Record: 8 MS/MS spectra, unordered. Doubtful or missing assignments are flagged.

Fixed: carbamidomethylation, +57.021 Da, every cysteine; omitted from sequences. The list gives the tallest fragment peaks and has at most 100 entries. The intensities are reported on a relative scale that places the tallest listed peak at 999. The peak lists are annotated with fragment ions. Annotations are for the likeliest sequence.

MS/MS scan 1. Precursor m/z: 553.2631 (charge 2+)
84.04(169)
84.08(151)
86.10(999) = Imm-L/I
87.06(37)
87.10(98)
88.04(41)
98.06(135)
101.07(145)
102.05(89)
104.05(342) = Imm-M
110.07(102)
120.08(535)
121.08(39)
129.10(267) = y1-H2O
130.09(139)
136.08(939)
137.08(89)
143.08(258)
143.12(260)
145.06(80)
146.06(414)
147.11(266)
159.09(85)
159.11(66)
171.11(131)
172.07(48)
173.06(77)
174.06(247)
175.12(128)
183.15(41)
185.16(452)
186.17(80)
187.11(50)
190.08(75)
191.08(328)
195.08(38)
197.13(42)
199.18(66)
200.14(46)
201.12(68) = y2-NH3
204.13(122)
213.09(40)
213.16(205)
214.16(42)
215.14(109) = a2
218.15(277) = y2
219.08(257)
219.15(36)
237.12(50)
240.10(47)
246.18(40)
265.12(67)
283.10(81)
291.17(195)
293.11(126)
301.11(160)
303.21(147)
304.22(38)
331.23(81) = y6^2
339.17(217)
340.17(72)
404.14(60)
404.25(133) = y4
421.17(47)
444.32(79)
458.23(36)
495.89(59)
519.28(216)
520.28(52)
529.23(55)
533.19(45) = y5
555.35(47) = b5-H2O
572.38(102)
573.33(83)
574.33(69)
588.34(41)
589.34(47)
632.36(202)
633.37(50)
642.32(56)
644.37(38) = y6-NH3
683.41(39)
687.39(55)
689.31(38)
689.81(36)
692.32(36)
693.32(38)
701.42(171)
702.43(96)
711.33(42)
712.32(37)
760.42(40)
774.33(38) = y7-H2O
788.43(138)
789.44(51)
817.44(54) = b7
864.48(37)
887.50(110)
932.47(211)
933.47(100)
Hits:
#1 (ac)-SLAMQEDAAK | confident
Molecular formula: C45H76N12O18S; Bonds covered: 5 of 9

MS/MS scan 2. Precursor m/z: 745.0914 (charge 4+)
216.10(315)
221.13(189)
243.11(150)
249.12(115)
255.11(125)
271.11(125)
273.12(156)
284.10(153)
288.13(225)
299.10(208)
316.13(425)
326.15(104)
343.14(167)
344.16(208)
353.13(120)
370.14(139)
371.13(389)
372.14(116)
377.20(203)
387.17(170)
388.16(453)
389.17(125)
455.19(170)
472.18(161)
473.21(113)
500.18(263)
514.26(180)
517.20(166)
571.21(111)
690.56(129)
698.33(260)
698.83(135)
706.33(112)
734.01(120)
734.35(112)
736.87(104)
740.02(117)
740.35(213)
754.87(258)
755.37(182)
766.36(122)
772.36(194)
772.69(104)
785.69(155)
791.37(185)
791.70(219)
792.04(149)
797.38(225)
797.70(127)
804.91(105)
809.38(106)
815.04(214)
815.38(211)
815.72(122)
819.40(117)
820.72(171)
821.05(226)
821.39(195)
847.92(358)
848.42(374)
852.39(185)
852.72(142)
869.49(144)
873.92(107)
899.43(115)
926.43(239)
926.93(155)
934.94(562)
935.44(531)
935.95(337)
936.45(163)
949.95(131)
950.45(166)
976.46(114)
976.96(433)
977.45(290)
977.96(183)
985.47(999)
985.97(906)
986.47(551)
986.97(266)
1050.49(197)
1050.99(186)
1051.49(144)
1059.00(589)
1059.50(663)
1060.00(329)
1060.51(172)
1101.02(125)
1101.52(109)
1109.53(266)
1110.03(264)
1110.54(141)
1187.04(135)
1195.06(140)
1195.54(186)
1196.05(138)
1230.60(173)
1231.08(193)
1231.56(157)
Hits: none found

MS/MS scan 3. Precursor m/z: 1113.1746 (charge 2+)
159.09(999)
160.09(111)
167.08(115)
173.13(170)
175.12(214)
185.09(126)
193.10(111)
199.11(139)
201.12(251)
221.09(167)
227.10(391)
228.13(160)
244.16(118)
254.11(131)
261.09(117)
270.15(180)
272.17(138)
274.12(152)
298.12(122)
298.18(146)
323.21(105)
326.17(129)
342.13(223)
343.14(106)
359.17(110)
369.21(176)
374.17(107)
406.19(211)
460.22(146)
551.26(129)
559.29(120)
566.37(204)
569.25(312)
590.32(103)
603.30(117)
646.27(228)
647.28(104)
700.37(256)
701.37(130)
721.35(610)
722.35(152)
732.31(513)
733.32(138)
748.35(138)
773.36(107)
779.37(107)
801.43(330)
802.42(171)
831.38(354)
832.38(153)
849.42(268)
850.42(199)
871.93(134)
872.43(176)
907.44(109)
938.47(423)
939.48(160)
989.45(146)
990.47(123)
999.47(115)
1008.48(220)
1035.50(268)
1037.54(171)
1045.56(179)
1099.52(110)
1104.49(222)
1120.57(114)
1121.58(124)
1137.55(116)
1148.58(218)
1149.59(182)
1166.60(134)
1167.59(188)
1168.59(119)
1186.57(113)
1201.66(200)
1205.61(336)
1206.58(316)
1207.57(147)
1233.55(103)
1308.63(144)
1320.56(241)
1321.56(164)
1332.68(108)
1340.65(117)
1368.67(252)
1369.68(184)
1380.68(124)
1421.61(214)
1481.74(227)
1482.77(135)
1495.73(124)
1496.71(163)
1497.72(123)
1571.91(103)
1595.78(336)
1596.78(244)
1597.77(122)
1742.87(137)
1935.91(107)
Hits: none found

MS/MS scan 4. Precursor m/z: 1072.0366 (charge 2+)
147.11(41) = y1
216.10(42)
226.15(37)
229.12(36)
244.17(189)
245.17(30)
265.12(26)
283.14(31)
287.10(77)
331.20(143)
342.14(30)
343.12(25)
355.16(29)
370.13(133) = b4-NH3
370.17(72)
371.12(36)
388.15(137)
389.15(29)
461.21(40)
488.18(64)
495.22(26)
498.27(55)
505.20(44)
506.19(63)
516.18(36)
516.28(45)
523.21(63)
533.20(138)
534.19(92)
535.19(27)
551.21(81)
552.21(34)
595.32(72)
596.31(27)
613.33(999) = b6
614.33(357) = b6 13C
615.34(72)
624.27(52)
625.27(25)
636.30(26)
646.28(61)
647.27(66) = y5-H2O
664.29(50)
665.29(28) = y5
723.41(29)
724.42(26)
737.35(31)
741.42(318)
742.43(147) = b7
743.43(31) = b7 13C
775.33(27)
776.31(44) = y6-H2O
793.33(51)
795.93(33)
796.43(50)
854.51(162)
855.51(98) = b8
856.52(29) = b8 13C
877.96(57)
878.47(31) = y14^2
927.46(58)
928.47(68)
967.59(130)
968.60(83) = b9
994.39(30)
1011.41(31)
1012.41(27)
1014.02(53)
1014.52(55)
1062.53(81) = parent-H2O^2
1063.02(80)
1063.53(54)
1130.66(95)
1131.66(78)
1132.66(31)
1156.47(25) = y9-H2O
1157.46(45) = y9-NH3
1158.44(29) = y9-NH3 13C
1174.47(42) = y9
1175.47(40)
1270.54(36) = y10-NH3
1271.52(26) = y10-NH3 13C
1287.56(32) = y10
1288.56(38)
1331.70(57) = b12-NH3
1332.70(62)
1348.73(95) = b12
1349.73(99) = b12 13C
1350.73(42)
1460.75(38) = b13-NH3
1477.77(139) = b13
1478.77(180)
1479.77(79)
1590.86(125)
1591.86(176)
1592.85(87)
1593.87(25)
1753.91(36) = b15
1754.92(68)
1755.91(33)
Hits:
#1 LTDGILEIIT(ph)KAEEM(ox)LEK isolated at M+1 | confident
Molecular formula: C90H157N20O35PS; Bonds covered: 9 of 17; Source protein: Tetratricopeptide repeat protein 39A (TTC39A, Q5SRH9); Residues: 476-493

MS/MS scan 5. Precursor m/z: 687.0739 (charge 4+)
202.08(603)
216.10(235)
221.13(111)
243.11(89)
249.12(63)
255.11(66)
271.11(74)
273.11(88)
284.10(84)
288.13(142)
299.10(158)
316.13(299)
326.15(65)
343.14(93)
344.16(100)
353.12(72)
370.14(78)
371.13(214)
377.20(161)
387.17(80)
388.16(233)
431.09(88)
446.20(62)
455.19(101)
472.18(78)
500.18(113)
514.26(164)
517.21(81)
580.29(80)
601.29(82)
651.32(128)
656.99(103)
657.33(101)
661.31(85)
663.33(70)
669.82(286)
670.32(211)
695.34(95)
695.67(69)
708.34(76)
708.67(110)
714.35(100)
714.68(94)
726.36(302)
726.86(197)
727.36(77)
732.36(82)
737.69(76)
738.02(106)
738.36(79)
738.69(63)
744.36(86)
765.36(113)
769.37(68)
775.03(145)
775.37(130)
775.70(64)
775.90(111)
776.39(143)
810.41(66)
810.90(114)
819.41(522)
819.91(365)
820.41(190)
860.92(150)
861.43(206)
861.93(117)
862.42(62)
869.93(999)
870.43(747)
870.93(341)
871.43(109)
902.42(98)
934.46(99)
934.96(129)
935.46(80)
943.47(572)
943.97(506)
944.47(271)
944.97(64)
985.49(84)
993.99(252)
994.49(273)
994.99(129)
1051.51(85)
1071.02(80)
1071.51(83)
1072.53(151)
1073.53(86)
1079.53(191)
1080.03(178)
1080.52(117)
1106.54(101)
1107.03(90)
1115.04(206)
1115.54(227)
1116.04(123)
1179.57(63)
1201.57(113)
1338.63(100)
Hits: no reliable match

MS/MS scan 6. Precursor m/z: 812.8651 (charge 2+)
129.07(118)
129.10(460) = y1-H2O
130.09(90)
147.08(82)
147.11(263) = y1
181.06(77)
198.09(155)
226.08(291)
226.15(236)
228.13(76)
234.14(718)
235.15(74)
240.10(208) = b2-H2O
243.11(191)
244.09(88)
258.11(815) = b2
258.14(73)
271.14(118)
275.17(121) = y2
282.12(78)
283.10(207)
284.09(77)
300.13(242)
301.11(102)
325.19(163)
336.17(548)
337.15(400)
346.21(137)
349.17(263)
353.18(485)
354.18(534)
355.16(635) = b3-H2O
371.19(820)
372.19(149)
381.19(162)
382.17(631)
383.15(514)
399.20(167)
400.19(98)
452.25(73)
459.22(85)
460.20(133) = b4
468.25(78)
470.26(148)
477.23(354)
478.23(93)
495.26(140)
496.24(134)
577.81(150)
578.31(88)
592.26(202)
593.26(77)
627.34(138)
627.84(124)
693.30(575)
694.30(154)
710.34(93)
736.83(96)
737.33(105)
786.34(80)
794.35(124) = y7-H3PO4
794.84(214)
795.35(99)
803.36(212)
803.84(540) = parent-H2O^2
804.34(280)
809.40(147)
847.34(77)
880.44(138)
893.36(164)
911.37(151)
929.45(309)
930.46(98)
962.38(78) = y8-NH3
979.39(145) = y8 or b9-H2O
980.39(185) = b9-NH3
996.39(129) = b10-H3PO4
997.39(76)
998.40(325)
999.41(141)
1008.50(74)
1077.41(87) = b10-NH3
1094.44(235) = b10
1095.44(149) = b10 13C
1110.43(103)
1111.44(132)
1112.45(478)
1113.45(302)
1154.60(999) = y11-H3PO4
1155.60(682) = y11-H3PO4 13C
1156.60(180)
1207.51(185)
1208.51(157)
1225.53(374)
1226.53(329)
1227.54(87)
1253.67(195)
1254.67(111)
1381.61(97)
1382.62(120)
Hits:
#1 (ac)-SQDSVSSPS(ph)PQKQK | probable
#2 (ac)-SQDSVSS(ph)PSPQKQK | unlikely
Molecular formula: C63H106N19O29P; Bonds covered: 5 of 13; Source protein: Ubiquitin carboxyl-terminal hydrolase 31 (USP31, Q70CQ4); Residues: 1103-1116

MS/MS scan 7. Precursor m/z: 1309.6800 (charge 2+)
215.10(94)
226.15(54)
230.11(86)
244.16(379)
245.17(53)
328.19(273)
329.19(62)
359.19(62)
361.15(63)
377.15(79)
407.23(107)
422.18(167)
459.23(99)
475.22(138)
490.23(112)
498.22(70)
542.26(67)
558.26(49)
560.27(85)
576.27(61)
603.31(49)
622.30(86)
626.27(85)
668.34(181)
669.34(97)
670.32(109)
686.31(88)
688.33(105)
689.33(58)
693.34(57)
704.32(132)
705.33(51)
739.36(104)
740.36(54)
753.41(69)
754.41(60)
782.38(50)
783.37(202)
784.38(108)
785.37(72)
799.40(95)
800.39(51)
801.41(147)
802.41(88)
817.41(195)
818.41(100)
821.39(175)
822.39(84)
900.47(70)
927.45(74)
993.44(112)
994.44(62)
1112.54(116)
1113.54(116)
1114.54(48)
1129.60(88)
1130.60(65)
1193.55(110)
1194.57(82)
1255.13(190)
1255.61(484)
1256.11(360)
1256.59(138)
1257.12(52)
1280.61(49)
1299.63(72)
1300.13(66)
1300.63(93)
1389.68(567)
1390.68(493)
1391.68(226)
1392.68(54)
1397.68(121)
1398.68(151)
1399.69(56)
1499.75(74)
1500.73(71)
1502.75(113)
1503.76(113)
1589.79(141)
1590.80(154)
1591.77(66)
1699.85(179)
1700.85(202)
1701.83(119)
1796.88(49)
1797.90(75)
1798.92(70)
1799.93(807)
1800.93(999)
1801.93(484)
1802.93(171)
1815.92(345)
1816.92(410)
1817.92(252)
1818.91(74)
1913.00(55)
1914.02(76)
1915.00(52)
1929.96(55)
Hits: no peptide assigned

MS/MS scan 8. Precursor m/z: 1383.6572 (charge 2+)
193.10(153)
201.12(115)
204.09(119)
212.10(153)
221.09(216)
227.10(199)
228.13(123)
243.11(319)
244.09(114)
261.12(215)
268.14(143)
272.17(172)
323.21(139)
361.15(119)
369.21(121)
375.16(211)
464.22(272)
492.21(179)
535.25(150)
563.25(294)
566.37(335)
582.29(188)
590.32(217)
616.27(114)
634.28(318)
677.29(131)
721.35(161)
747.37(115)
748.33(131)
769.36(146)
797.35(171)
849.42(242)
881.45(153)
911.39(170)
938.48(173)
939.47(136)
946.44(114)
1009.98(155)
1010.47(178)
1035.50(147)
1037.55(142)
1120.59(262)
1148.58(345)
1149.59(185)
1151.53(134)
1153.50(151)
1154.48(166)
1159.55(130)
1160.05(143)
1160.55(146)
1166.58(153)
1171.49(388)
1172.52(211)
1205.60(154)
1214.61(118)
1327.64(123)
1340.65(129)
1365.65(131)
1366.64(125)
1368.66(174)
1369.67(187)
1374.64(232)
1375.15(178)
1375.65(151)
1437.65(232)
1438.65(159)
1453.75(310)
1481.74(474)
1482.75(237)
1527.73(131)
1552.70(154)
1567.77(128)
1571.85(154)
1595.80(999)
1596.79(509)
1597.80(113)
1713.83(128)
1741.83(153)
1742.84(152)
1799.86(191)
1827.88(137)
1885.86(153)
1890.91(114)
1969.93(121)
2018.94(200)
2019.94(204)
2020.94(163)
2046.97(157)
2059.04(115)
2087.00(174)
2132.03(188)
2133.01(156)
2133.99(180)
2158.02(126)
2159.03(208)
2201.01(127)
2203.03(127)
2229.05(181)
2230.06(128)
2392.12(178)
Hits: no peptide assigned

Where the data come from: Origin (species): Homo sapiens. Acquisition instrument: Q Exactive. The fragment scans are low resolution (about ±0.5 m/z).